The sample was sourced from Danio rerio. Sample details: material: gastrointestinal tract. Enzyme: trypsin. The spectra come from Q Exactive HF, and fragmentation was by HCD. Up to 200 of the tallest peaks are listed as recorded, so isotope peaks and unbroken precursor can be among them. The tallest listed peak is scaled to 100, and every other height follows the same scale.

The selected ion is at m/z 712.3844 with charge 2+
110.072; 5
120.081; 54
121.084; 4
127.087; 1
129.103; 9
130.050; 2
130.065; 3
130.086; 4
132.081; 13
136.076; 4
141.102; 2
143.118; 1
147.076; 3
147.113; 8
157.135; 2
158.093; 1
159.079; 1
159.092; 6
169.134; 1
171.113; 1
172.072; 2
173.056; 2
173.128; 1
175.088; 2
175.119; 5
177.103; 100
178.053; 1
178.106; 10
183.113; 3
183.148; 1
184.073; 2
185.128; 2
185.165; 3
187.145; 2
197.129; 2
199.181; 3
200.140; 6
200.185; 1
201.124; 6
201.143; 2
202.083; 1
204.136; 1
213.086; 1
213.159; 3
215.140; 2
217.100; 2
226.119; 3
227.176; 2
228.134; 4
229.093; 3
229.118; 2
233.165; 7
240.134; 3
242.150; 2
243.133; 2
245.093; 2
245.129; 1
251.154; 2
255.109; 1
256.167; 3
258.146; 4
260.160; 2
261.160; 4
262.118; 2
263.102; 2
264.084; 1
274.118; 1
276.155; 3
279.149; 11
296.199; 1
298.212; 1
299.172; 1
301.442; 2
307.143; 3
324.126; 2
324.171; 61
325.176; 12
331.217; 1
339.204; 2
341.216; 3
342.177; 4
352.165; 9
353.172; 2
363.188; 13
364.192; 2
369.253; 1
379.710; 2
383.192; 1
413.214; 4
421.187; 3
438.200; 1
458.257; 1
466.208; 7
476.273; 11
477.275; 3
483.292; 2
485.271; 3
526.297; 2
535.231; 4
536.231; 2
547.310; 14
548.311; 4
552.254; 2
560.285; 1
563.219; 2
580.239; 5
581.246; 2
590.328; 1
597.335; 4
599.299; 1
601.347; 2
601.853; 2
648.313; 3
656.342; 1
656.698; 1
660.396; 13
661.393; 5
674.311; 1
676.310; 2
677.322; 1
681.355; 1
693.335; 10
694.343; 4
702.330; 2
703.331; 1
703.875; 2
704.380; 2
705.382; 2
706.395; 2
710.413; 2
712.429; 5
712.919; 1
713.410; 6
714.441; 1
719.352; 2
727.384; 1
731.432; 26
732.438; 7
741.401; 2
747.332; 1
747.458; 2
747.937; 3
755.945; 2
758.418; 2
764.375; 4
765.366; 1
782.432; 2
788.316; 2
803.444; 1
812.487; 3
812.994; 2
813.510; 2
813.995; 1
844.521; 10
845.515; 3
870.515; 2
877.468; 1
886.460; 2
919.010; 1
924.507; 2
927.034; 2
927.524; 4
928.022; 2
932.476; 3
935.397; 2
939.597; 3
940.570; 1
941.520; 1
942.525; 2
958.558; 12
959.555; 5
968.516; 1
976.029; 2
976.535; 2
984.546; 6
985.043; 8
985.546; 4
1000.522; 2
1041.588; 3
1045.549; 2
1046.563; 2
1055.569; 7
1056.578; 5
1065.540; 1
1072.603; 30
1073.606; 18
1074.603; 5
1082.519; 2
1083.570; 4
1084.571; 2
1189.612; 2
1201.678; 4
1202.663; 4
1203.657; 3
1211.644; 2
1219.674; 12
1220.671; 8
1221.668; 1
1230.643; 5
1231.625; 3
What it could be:
- [+57.0215]-FFNNLALALSEK (very likely)
Elemental formula: C66H102N16O19
Theoretical neutral mass: 1422.7507 Da
Precursor mass error: +2.5 ppm
Intensity explained: 62%
Bond coverage: 11 of 11
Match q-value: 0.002
Neutral mass: 1422.754 Da
Order not fixed by the main ion series: none
Peaks accounted for:
m/z 120.081: imm F
m/z 121.084: imm F M+1
m/z 129.103: y1-H2O
m/z 130.086: y1-NH3
m/z 147.113: y1
m/z 157.135: int LA-CO
m/z 173.128: int LS-CO
m/z 177.103: a1
m/z 178.106: a1 M+1
m/z 183.113: int LS-H2O
m/z 185.128: int LA
m/z 200.140: int NL-CO
m/z 201.124: int LS
m/z 201.143: int NL-CO M+1
m/z 228.134: int NL
m/z 229.093: int NN
m/z 256.167: int ALA
m/z 258.146: y2-H2O
m/z 262.118: int FN
m/z 276.155: y2
m/z 298.212: int LAL
m/z 299.172: int NLA
m/z 324.171: a2
m/z 325.176: a2 M+1
m/z 342.177: int NNL
m/z 352.165: b2
m/z 363.188: y3
m/z 364.192: y3 M+1
m/z 369.253: int LALA
m/z 413.214: int NNLA
m/z 458.257: y4-H2O
m/z 466.208: b3
m/z 476.273: y4
m/z 477.275: y4 M+1
m/z 547.310: y5
m/z 548.311: y5 M+1
m/z 563.219: b4-NH3
m/z 660.396: y6
m/z 661.393: y6 M+1
m/z 676.310: b5-NH3
m/z 693.335: b5
m/z 694.343: b5 M+1
m/z 703.875: precursor-NH3++
m/z 704.380: precursor-NH3++ M+1
m/z 731.432: y7
m/z 732.438: y7 M+1
m/z 764.375: b6
m/z 844.521: y8
m/z 877.468: b7
m/z 941.520: y9-NH3
m/z 958.558: y9
m/z 959.555: y9 M+1
m/z 1055.569: y10-NH3
m/z 1056.578: y10-NH3 M+1
m/z 1072.603: y10
m/z 1073.606: y10 M+1
m/z 1074.603: y10 M+2
m/z 1219.674: y11
m/z 1220.671: y11 M+1
m/z 1221.668: y11 M+2